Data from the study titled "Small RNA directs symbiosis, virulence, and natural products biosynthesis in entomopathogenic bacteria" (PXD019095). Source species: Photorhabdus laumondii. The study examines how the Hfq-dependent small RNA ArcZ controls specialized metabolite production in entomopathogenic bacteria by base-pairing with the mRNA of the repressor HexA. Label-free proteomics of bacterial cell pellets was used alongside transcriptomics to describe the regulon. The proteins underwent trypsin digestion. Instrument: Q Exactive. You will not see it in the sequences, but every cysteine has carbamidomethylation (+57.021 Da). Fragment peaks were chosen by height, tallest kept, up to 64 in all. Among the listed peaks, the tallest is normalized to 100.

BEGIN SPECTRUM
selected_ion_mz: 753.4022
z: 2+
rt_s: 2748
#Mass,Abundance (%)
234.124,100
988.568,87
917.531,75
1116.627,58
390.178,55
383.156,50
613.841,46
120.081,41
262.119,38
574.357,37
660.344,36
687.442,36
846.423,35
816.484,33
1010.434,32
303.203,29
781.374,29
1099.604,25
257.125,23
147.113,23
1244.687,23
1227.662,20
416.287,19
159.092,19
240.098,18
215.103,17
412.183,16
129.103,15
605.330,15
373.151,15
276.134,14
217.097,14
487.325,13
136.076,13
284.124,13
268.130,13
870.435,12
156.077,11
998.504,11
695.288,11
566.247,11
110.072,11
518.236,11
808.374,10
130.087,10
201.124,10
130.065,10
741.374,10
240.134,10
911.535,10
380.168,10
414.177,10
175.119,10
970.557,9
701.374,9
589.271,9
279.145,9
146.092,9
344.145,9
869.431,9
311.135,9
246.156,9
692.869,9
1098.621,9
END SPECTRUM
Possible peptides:
* NFQQATELSALGVK | very high
Modifications: none
Elemental formula: C66H108N18O22
Calculated monoisotopic mass: 1504.7886 Da
Precursor mass error: +0.9 ppm
Cleavages seen: 11 of 13
Protein: NAD(P)H-binding protein (GPY51_01580, A0A6L9JMJ4)
Position in protein: 34-47
Neutral mass: 1504.790 Da
Residues whose order the peaks leave open: N1-F2, G12-V13
Labelled peaks: y1 147.11 | y3 303.20 | y4 416.29 | y5 487.33 | y6 574.36 | y7 687.44 | y8 816.48 | y9 917.53 | y10 988.57 | y11 1116.63 | y12 1244.69 | b2 262.12 | b3 390.18 | b4 518.24 | b5 589.27 | y1-H2O 129.10 | y1-NH3 130.09 | y10-H2O 970.56 | y11-H2O 1098.62 | y11-NH3 1099.60 | y12-NH3 1227.66 | y12-H2O++ 613.84 | b3-NH3 373.15 | a2 234.12 | int LS 201.12 | int QQ 257.13 | int FQ 276.13 | imm F 120.08